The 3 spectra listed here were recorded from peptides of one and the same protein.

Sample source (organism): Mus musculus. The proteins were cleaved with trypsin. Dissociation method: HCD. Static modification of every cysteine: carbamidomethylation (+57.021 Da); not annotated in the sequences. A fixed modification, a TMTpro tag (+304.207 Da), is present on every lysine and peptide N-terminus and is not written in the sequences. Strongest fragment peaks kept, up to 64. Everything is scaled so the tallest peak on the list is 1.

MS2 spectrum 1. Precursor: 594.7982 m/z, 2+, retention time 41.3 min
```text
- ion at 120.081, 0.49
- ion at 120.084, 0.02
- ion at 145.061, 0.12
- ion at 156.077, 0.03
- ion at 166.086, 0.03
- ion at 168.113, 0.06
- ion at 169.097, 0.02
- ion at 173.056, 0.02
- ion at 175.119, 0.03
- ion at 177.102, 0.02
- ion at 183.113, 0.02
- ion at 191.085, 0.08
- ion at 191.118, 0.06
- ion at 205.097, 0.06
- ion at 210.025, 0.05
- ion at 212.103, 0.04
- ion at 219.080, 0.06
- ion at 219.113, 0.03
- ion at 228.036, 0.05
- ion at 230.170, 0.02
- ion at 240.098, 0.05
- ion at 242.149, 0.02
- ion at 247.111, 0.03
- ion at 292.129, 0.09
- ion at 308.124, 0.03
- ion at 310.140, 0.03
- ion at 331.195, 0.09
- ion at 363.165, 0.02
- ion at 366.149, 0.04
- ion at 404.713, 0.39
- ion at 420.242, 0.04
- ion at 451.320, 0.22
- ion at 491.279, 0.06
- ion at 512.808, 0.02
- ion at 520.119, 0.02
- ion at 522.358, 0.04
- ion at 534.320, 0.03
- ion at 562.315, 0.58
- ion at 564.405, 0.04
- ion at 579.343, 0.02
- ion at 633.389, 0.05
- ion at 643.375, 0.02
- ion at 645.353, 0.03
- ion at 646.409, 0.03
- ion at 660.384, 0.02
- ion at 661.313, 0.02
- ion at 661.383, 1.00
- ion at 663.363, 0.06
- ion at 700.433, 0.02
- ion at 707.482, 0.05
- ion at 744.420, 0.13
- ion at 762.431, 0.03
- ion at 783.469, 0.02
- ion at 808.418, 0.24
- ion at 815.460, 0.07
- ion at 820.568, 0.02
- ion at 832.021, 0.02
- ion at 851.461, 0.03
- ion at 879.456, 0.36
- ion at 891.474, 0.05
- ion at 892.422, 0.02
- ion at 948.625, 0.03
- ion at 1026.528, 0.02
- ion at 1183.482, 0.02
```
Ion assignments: 310.140 (y3), 420.242 (b1), 491.279 (b2), 562.315 (b3), 661.383 (b4), 808.418 (b5), 879.456 (b6), 1026.528 (b7), 145.061 (y2-H2O), 292.129 (y3-H2O), 363.165 (y4-H2O), 643.375 (b4-H2O), 744.420 (b5-CH4SO), 815.460 (b6-CH4SO), 534.320 (a3), 633.389 (a4), 851.461 (a6), 177.102 (int. FG-CO), 191.085 (int. M[Oxidation]A-CO), 191.118 (int. AF-CO), 205.097 (int. FG), 219.080 (int. M[Oxidation]A), 219.113 (int. AF), 242.149 (int. AAV), 247.111 (int. VM[Oxidation]), 366.149 (int. M[Oxidation]AF), 120.081 (imm(F))
Plausible peptides: {"DAAVM[Oxidation]AFGS": 0.99}

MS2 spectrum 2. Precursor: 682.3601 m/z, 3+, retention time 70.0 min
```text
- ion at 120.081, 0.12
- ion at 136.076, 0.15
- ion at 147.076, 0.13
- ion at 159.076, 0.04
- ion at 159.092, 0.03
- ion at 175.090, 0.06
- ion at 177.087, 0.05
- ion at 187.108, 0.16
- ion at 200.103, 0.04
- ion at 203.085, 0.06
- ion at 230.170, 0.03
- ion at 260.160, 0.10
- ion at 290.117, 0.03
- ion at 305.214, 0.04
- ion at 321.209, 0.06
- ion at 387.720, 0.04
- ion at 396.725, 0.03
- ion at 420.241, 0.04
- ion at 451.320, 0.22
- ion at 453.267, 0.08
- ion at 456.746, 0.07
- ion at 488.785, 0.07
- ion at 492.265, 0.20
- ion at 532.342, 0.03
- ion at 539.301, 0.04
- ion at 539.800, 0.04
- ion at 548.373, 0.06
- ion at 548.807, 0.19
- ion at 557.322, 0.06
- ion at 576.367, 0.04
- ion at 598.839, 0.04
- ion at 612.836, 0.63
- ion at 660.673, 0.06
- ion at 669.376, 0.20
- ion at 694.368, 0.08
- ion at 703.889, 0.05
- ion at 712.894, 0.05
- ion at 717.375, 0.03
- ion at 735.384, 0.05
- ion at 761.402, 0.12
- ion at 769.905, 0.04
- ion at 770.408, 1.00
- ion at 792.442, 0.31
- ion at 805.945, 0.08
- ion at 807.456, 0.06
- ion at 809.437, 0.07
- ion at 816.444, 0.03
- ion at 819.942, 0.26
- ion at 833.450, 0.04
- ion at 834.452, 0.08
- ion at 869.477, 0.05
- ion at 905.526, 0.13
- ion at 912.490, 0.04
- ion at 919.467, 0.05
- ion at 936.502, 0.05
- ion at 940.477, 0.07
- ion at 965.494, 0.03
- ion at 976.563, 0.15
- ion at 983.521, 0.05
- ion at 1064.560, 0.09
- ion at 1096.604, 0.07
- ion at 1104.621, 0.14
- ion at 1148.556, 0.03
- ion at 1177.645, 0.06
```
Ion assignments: 177.087 (y2), 532.342 (b2), 912.490 (b5), 456.746 (b5++), 983.521 (b6), 492.265 (b6++), 1096.604 (b7), 548.807 (b7++), 612.836 (b8++), 669.376 (b9++), 712.894 (b10++), 770.408 (b11++), 819.942 (b12++), 869.477 (b13++), 159.076 (y2-H2O), 290.117 (y3-H2O), 539.800 (b7-H2O++), 703.889 (b10-H2O++), 761.402 (b11-H2O++), 175.090 (int. MA-CO), 203.085 (int. MA), 305.214 (intact tag)
Plausible peptides: {"VQHQDALQISDVVMAS": 0.99}

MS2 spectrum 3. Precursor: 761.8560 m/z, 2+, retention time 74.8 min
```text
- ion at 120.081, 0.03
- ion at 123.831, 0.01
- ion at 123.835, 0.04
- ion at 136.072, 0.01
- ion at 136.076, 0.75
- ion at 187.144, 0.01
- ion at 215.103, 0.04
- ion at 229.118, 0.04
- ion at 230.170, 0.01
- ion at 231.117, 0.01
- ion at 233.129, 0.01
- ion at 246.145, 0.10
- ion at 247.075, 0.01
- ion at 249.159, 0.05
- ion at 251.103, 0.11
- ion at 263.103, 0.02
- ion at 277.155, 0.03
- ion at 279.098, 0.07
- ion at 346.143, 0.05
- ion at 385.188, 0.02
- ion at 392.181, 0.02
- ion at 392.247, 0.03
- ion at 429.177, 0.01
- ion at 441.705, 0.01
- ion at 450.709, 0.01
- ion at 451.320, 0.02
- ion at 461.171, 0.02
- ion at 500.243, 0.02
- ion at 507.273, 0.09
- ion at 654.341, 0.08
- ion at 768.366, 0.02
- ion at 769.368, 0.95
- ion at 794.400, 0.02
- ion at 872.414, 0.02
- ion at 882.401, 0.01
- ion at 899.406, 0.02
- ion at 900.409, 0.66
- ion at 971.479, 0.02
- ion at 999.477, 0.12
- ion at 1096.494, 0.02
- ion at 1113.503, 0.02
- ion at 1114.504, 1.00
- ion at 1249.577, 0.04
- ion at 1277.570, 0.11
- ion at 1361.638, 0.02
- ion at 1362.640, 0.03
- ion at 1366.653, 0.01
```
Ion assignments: 246.145 (y2), 392.247 (b1), 507.273 (b2), 654.341 (b3), 769.368 (b4), 900.409 (b5), 999.477 (b6), 1114.504 (b7), 1277.570 (b8), 229.118 (y2-NH3), 392.181 (y3-NH3), 882.401 (b5-H2O), 1096.494 (b7-H2O), 872.414 (a5), 971.479 (a6), 1249.577 (a8), 215.103 (int. VD), 231.117 (int. MV), 247.075 (int. DM), 249.159 (int. YL-CO), 251.103 (int. DY-CO), 263.103 (int. DF), 277.155 (int. YL), 279.098 (int. DY), 346.143 (int. DMV), 461.171 (int. DMVD), 120.081 (imm(F)), 136.076 (imm(Y))
Plausible peptides: {"SDFDMVDYLN": 0.99}

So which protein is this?
Importin subunit beta-1 (Kpnb1, P70168).

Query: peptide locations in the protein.
DAAVMAFGS (384-392), VQHQDALQISDVVMAS (595-610), SDFDMVDYLN (750-759).

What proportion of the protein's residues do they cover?
Sequence coverage is 4% (35 of 876 residues).